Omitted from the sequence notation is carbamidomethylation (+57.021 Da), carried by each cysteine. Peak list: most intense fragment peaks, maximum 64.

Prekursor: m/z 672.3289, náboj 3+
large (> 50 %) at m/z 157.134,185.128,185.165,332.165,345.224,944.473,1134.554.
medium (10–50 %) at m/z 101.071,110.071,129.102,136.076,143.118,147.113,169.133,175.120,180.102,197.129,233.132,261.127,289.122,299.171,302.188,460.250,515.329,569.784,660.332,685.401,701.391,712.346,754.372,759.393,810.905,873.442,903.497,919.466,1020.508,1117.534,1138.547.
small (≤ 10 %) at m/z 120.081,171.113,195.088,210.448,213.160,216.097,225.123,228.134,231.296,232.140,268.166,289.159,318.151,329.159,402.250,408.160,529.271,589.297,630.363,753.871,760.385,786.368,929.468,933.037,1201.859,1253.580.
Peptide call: AIM[+15.9949]LM[+15.9949]GLDGHANVAEDIGR, 0.99
Formula: C83H139N25O29S2 | Monoisotopic mass: 2013.9612 Da | Mass error: +1.8 ppm | Matched intensity: 56% | Bonds covered: 14 of 18 | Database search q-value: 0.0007 | Protein match: mitochondrial processing peptidase (PHATRDRAFT_20787, B7G150) | Position in protein: 390-408 | Species: Phaeodactylum tricornutum | Observed mass: 2013.965 Da | Order taken from the database: A1-I2, L4-M5, G6-L7, G9-H10
Ion assignments:
a2: 157.134
y3: 345.224
y9: 944.473
b2: 185.128
b3: 332.165
y6: 660.332
y1: 175.120
y8: 873.442
immonium H: 110.071
internal IM[+15.9949]-28: 233.132
internal IM[+15.9949]: 261.127
internal GL-28: 143.118
y11: 1138.547
y4: 460.250
y14^2+: 712.346
y7: 759.393
y11^2+: 569.784
internal GH: 195.088
internal GL: 171.113
y12: 1253.580
b3-64: 268.166
y5: 589.297
y2: 232.140
internal LM[+15.9949]G: 318.151
internal M[+15.9949]LM[+15.9949]: 408.160

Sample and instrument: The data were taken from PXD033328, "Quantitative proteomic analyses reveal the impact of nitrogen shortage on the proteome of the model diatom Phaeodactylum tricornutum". Organism of origin: Phaeodactylum tricornutum. Recorded for this sample: strain: Pt1 CCMP2561; material: cells; time: 7 days. Cleaved with trypsin. MS instrument: Q Exactive HF | fragmentation: HCD.